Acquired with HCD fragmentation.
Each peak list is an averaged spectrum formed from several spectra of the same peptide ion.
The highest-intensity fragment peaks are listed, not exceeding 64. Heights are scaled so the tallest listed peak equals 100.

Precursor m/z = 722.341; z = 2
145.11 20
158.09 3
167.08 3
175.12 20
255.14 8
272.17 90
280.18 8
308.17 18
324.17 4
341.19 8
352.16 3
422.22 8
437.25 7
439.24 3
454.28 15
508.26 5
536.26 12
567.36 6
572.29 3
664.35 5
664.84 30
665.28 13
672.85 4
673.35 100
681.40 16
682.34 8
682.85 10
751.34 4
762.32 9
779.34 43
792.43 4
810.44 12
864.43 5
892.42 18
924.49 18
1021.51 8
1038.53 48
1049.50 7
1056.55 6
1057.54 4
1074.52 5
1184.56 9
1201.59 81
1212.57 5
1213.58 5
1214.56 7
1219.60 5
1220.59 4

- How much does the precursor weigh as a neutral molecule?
  1442.667 Da = 2 × (m/z − 1.00728).

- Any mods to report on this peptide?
  Yes. To be listed: an iTRAQ 4-plex tag on the N-terminus and phosphorylation on S8.

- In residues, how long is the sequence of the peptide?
  It contains 10 residues.

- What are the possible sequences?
  * [+144.1021]-YNNENILS[+79.9663]PR - 0.99

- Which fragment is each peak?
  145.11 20 whole tag
158.09 3 y1-NH3
167.08 3 unknown
175.12 20 y1
255.14 8 y2-NH3
272.17 90 y2
280.18 8 a1
308.17 18 b1
324.17 4 y5-H2O++
341.19 8 y3-H3PO4
352.16 3 unknown
422.22 8 b2
437.25 7 unknown
439.24 3 unknown
454.28 15 y4-H3PO4
508.26 5 a3
536.26 12 b3
567.36 6 y5-H3PO4
572.29 3 unknown
664.35 5 unknown
664.84 30 unknown
665.28 13 unknown
672.85 4 unknown
673.35 100 p-H3PO4++
681.40 16 y6-H3PO4
682.34 8 unknown
682.85 10 unknown
751.34 4 a5
762.32 9 b5-NH3
779.34 43 b5
792.43 4 unknown
810.44 12 y7-H3PO4
864.43 5 a6
892.42 18 b6
924.49 18 y8-H3PO4
1021.51 8 unknown
1038.53 48 y9-H3PO4
1049.50 7 unknown
1056.55 6 unknown
1057.54 4 unknown
1074.52 5 b8-H3PO4
1184.56 9 unknown
1201.59 81 unknown
1212.57 5 unknown
1213.58 5 unknown
1214.56 7 unknown
1219.60 5 unknown
1220.59 4 unknown

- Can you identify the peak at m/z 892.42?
  At m/z 892.42: b6, corresponding to the first 6 residues (YNNENI), charge 1+.

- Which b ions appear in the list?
  b1, b2, b3, b5 and b6.

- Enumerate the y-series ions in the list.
  y1 and y2.